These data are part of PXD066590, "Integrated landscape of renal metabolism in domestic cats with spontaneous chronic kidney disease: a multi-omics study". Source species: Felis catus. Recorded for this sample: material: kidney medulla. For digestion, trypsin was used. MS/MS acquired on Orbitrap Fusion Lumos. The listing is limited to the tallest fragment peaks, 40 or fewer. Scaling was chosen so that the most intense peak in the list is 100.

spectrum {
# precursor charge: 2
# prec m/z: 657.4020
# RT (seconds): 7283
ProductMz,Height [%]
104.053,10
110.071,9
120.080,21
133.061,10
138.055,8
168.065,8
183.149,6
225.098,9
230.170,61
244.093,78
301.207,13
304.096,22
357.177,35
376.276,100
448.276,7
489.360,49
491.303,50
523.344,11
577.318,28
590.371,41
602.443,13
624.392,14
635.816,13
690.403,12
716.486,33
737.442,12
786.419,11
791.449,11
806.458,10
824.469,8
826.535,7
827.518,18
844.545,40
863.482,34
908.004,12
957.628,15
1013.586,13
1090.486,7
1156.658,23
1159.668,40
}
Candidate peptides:
* DQLIQNLLK(tmt): 99%
PTMs: a TMT 6/10/11-plex tag on K9
Formula: C56[13C]4H105N14[15N]O17
Precursor mass error: -1.7 ppm
Bond coverage: 7 of 8
Protein: L-lactate dehydrogenase (LDHA, A0ABI7YCM0)
Position in protein: 35-43
Protein's organism: Felis catus
Measured neutral mass: 1312.789 Da
Peaks accounted for:
* 376.276 = y1
* 244.093 = b2
* 230.170 = intact tag
* 489.360 = y2
* 844.545 = y5
* 357.177 = b3
* 716.486 = y4
* 827.518 = y5-NH3
* 957.628 = y6
* 602.443 = y3